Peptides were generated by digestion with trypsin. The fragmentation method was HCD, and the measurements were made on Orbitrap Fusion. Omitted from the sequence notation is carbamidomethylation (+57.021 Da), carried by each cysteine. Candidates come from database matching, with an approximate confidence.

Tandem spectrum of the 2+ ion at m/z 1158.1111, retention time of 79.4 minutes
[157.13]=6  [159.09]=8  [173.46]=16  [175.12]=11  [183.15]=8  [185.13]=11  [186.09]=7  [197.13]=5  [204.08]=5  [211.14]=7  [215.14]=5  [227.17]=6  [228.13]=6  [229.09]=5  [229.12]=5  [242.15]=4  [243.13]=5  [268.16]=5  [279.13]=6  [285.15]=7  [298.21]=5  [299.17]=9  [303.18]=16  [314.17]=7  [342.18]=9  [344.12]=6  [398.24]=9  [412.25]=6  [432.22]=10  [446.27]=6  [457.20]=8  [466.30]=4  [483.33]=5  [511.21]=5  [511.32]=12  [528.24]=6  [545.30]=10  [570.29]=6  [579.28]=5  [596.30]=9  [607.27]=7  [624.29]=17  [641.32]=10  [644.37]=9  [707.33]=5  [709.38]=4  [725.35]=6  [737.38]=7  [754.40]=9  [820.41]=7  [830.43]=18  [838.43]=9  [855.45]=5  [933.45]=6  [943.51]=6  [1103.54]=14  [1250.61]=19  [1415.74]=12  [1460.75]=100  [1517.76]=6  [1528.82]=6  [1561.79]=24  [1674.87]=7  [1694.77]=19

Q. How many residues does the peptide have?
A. Residues: 20.

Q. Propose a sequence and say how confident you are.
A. LALDNNLTPIFCIGEVLEQR, confident, 99%

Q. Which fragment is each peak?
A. 175.12 -> y_1; 303.18 -> y_2; 432.22 -> y_3; 545.30 -> y_4; 644.37 -> y_5; 830.43 -> y_7; 943.51 -> y_8; 1103.54 -> y_9; 1250.61 -> y_10; 1460.75 -> y_12; 1561.79 -> y_13; 1674.87 -> y_14; 185.13 -> b_2; 298.21 -> b_3; 641.32 -> b_6; 754.40 -> b_7; 855.45 -> b_8; 624.29 -> b_6-NH3; 737.38 -> b_7-NH3; 838.43 -> b_8-NH3; 157.13 -> a_2; 183.15 -> internal PI-CO; 197.13 -> internal LT-H2O; 211.14 -> internal PI; 215.14 -> internal LT; 228.13 -> internal NL; 229.09 -> internal NN; 229.12 -> internal LD; 243.13 -> internal LE; 342.18 -> internal NNL; 344.12 -> internal DNN; 457.20 -> internal LDNN

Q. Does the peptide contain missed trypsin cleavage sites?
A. No missed cleavages.